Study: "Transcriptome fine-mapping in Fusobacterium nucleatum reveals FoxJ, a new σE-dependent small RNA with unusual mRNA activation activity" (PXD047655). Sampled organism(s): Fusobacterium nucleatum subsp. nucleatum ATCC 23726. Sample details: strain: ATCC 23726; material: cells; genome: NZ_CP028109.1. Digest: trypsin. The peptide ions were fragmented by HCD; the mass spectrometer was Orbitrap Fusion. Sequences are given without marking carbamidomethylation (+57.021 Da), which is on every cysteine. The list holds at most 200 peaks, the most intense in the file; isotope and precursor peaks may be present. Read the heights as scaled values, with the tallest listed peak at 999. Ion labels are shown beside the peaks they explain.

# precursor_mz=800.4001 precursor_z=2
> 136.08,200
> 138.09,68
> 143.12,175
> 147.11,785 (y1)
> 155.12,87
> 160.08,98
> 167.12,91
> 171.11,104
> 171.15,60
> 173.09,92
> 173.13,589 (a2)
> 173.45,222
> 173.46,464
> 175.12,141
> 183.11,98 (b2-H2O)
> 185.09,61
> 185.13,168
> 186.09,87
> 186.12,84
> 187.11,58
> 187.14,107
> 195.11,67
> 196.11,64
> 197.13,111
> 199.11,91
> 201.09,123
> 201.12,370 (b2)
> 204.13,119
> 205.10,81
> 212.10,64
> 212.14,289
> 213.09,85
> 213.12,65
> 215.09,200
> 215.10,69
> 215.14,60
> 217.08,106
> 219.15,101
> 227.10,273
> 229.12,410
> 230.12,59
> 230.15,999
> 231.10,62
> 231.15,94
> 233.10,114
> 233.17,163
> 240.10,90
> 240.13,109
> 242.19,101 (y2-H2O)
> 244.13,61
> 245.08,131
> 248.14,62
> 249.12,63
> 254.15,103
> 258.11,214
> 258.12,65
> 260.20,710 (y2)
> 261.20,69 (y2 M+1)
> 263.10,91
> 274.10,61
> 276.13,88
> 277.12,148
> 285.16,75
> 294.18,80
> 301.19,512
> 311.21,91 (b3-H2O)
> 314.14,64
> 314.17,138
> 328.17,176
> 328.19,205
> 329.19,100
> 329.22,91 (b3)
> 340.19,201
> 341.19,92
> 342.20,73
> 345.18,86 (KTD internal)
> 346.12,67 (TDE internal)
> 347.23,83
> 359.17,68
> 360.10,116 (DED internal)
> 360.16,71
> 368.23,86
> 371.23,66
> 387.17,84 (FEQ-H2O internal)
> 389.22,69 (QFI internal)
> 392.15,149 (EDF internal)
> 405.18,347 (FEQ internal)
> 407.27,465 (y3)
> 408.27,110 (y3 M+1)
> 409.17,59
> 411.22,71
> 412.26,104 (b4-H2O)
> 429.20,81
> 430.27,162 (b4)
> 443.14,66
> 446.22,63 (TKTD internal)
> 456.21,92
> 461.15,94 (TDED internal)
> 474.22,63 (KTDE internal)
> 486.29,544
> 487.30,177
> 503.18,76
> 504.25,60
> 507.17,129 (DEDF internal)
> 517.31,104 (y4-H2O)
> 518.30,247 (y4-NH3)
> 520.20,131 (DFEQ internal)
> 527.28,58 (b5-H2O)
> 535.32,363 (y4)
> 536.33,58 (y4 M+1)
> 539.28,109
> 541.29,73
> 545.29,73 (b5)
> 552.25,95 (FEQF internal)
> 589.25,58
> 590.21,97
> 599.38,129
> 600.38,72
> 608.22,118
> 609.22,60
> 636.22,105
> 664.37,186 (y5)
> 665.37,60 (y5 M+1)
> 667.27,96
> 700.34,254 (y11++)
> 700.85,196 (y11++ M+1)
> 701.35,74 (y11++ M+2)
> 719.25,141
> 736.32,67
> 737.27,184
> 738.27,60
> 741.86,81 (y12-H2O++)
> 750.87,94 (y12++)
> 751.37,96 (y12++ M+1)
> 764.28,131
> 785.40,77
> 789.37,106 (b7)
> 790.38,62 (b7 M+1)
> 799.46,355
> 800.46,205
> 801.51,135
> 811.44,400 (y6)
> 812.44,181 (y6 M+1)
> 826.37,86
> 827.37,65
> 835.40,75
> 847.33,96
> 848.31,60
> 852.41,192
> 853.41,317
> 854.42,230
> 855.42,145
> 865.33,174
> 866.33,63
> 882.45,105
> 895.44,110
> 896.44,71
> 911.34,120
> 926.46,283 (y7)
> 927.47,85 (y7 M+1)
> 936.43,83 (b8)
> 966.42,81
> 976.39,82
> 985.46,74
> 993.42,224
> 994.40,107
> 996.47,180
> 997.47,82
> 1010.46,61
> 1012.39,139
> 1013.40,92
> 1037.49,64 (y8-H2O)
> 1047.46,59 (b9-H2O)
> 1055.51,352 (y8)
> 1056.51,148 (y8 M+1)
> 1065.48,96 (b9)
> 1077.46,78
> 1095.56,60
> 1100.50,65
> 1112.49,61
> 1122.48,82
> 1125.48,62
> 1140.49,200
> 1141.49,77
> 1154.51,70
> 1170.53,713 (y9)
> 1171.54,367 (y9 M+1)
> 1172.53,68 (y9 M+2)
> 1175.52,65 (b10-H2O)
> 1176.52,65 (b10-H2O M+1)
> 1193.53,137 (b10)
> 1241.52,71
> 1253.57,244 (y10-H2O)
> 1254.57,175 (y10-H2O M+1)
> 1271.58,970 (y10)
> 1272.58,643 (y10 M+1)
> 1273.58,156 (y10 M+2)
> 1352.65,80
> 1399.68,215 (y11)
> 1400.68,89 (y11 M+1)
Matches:
1. VTKTDEDFEQFIK, 99%
Formula: C72H110N16O25 | Monoisotopic mass: 1598.7828 Da | Error: +1.8 ppm | Backbone bonds with an ion: 12 of 12 | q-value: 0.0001 | From protein: Glutaconate CoA-transferase subunit A (gctA, D5RC25) | Protein positions: 268-280 | Protein's organism: Fusobacterium nucleatum | Observed mass: 1598.786 Da | Residues the ladder does not order: none